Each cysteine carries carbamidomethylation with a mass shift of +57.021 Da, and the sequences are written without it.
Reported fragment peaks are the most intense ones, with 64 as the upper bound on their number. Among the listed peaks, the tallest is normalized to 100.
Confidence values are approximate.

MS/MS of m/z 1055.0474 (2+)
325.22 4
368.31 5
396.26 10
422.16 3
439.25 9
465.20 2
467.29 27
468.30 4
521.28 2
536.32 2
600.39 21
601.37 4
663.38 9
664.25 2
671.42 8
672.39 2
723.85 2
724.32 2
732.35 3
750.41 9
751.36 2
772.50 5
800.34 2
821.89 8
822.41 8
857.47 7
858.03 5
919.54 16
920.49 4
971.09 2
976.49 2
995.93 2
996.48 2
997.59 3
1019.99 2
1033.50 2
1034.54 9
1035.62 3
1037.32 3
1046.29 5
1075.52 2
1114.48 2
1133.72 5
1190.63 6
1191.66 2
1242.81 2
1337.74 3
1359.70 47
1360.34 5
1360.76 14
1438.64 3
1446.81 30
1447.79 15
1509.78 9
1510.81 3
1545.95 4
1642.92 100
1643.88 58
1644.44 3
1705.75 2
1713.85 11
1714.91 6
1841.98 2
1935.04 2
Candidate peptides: {"APVGAAPVSPEVDFTAPVSAAR": "99%"}
Modified residues: none
Formula: C94H149N25O30
Precursor error: -4.7 ppm
Explained intensity: 88%
Backbone bonds with an ion: 14 of 21
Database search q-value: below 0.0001
Source protein: Uncharacterized protein (AB1Y20_006773, A0AB34IZA0)
Protein positions: 176-197
Protein's organism: Prymnesium parvum
Measured neutral mass: 2108.080 Da
Assignments: 600.39 = y6 | 671.42 = y7 | 772.50 = y8 | 919.54 = y9 | 1034.54 = y10 | 1133.72 = y11 | 1359.70 = y13 | 1446.81 = y14 | 1545.95 = y15 | 1642.92 = y16 | 821.89 = y16++ | 1713.85 = y17 | 857.47 = y17++ | 1841.98 = y19 | 325.22 = b4 | 396.26 = b5 | 467.29 = b6 | 663.38 = b8 | 750.41 = b9 | 976.49 = b11 | 1075.52 = b12 | 1190.63 = b13 | 1337.74 = b14 | 1438.64 = b15 | 1509.78 = b16 | 1935.04 = b21 | 732.35 = b9-H2O | 368.31 = a5 | 439.25 = a6 | 536.32 = a7 | 1046.29 = prec-H2O++ | 468.30 = b6 iso1 | 601.37 = y6 iso1 | 664.25 = b8 iso1 | 672.39 = y7 iso1 | 751.36 = b9 iso1 | 920.49 = y9 iso1 | 1035.62 = y10 iso1 | 1191.66 = b13 iso1 | 1447.79 = y14 iso1 | 1510.81 = b16 iso1 | 1643.88 = y16 iso1 | 1714.91 = y17 iso1

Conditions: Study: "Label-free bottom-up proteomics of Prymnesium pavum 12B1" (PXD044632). The origin of the sample is Prymnesium parvum. Experimental condition: strain: 12B1; material: lyophilized cell pellet; extract: tryptic peptides (urea/SDS lysate). Digestion enzyme: trypsin. The peptide ions were fragmented by CID; the mass spectrometer was Orbitrap Fusion. Fragments were measured at unit resolution, so match them within 0.5 m/z.